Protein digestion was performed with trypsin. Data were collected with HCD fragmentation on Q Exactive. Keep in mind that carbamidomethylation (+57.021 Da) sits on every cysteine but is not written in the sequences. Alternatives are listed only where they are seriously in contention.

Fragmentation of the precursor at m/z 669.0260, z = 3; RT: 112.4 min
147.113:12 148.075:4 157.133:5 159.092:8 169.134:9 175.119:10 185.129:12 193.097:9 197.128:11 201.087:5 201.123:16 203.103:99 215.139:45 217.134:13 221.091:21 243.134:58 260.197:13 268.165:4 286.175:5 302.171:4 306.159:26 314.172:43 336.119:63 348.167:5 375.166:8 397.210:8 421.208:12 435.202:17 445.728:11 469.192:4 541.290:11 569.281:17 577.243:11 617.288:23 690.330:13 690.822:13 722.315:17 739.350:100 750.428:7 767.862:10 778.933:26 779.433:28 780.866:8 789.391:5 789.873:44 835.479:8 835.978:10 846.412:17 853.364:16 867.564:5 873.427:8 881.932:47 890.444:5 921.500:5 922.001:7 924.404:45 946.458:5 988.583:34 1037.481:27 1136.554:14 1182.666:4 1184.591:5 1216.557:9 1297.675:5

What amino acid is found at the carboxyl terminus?
Lysine, written K.

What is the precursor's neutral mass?
The calculation (m/z − 1.00728) × 3 returns 2004.056 Da.

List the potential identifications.
YGDIGGFLGHPVNSFALIK
Confidence: 99%
Other contenders: nothing close

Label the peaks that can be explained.
b3 336.119
y9 988.583
y15(2+) iso1 779.433
y15(2+) 778.933
b2 221.091
y2 260.197
y1 147.113
y16(2+) iso1 835.978
a2 193.097
y16(2+) 835.479
y14(2+) 750.428
y18(2+) iso1 922.001
y18(2+) 921.500
y11 1182.666

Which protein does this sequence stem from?
procollagen-proline 4-dioxygenase (NEMVEDRAFT_v1g120225, A7SJ24), residues 43 to 61 (other genes whose proteins hold it: 1).

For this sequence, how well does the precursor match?
Referenced to the computed m/z of 669.0229, the error is +4.6 ppm.

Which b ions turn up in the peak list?
b2 and b3.

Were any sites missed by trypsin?
Zero.